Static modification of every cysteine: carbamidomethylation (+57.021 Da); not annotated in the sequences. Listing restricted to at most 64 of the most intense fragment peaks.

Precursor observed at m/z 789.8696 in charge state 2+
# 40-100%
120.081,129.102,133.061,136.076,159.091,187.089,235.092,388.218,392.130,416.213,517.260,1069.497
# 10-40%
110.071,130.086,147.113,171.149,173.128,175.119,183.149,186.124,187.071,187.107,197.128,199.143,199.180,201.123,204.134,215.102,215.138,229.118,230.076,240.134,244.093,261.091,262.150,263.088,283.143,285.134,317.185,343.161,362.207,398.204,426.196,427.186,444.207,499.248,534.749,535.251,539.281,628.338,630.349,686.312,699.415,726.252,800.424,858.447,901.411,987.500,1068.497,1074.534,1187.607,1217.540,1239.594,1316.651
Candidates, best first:
1) MMELSEEVLTPDGK: very strong
Modifications: none; Calculated mass: 1577.7317 Da; Error: -4.5 ppm; Bonds covered: 10 of 13; Stretches of unproven order: E7-V8, P11-D12
Labelled peaks:
  129.102 y(1)-H2O
  130.086 y(1)-NH3
  147.113 y(1)
  186.124 y(2)-H2O
  187.107 y(2)-NH3
  204.134 y(2)
  235.092 a(2)
  263.088 b(2)
  392.130 b(3)
  398.204 y(4)-H2O
  416.213 y(4)
  499.248 y(5)-H2O
  517.260 y(5)
  630.349 y(6)
  858.447 y(8)
  987.500 y(9)
  1074.534 y(10)
  1187.607 y(11)
  1316.651 y(12)

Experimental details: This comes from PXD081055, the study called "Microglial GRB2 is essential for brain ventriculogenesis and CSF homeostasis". The material is from Mus musculus. Sample details: material: whole brain; genotype: wild type (Grb2 fl/fl control). The peptides result from digestion with trypsin. MS/MS on Q Exactive Plus, fragmentation by HCD.